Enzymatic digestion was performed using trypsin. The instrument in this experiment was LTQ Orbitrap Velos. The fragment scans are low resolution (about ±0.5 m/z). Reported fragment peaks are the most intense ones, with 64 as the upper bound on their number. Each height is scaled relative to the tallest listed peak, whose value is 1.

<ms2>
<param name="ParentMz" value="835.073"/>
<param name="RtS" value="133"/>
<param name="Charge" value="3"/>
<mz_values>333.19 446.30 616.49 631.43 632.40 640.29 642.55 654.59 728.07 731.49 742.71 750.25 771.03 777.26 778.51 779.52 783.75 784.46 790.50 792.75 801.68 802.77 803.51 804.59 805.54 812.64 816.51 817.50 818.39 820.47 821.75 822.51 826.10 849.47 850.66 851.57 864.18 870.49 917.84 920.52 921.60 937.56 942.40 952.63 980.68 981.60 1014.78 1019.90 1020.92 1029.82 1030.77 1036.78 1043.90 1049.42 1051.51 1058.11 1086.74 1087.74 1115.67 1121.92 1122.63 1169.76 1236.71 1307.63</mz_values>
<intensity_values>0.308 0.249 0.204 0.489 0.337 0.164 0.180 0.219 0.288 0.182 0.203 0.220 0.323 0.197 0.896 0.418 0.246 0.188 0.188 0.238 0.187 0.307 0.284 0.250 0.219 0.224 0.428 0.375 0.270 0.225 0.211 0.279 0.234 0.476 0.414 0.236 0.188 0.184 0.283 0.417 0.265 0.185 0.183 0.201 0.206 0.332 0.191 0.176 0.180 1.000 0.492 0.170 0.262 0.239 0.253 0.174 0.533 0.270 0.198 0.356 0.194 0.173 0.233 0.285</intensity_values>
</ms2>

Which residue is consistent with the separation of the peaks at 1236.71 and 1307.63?
The peaks are 70.92 apart, matching alanine (A) with residue mass 71.04.

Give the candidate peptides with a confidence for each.
1) GVLFNSGEFDGLAFEAAFNAIADK, near certain, 99%

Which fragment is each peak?
1029.82 b20²⁺
778.51 y7
631.43 y6
849.47 y8
779.52 y7 M+1
920.52 y9
1121.92 b22²⁺
333.19 y3
728.07 b14²⁺
1307.63 b13
921.60 y9 M+1
1043.90 y20²⁺
446.30 y4
1049.42 y10 or b10-NH3
792.75 b15²⁺
1236.71 b12
654.59 b13²⁺
777.26 y15²⁺